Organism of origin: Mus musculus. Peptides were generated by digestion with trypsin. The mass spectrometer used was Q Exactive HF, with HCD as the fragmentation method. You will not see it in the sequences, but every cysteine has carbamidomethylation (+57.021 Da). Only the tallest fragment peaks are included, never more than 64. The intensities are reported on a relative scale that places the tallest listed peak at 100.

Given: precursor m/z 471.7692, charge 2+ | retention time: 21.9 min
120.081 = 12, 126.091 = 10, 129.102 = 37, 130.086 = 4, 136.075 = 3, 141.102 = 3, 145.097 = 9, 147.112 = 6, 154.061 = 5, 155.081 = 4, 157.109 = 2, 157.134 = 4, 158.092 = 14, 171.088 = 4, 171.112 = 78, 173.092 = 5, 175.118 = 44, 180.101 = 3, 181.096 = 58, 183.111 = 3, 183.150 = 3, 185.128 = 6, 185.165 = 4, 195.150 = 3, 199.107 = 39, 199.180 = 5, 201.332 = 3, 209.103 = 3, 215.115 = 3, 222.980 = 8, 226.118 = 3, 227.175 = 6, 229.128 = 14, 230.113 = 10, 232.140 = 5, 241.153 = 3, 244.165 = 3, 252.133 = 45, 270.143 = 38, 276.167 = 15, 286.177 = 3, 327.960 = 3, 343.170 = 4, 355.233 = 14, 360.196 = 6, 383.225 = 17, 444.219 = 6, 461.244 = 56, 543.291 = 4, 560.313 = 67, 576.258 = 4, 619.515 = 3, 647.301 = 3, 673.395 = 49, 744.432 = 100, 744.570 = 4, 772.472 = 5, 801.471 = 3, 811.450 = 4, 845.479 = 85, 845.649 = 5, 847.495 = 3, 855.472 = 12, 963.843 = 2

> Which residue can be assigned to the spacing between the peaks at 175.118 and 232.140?
Subtraction gives 57.022, which matches the residue mass of glycine (G) (57.021).

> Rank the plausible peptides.
  PTALVTQGR (prob. 99%)

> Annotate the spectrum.
int(TA-CO) at 145.10, int(TA-H2O) at 155.08, y1-H2O at 157.11, int(AL-CO) at 157.13, y1-NH3 at 158.09, a2 at 171.11, int(TA) at 173.09, y1 at 175.12, b2-H2O at 181.10, int(AL) at 185.13, b2 at 199.11, y2-NH3 at 215.12, int(TQ) at 230.11, y2 at 232.14, b3-H2O at 252.13, b3 at 270.14, y3-NH3 at 343.17, a4 at 355.23, y3 at 360.20, b4 at 383.23, y4-NH3 at 444.22, y4 at 461.24, y5-NH3 at 543.29, y5 at 560.31, y6 at 673.40, y7 at 744.43, y8 at 845.48